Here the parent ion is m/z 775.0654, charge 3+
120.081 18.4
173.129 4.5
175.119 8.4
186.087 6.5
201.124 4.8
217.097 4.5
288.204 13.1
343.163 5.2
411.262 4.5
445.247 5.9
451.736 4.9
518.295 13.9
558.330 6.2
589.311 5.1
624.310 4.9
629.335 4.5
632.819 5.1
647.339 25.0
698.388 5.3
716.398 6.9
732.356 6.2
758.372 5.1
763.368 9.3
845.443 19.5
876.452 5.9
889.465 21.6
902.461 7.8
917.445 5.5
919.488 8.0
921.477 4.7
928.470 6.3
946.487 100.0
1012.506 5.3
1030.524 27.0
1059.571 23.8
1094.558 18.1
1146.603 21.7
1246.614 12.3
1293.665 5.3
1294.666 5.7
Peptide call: IPTVFSAEGQFSLGLEETELR (confidence 0.98)
Chemical formula: C104H163N25O35 | Matched intensity: 81% | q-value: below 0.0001 | Protein: Vitellogenin-1 (vit-1, P55155) | Position in protein: 850-870 | Measured neutral mass: 2322.174 Da
Fragment ions: 175.119 = y1, 288.204 = y2, 518.295 = y4, 647.339 = y5, 889.465 = y7, 946.487 = y8, 1059.571 = y9, 1146.603 = y10, 1293.665 = y11, 411.262 = b4, 558.330 = b5, 716.398 = b7, 845.443 = b8, 902.461 = b9, 1030.524 = b10, 758.372 = y6-H2O, 928.470 = y8-H2O, 698.388 = b7-H2O, 1012.506 = b10-H2O, 1246.614 = b12-H2O, 173.129 = int. TV-CO, 186.087 = int. GQ, 201.124 = int. TV, 445.247 = int. PTVF, 120.081 = F immonium, 1294.666 = y11 13C

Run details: The sample material stems from Caenorhabditis elegans. Sample conditions: material: whole body; genotype: wild type; treatment: Pseudomonas lurida MYb11; time: 12 h post L4 (young adult); medium: peptone-free medium plates. Enzyme: trypsin. Precursors were fragmented using HCD; instrument: Orbitrap Fusion Lumos.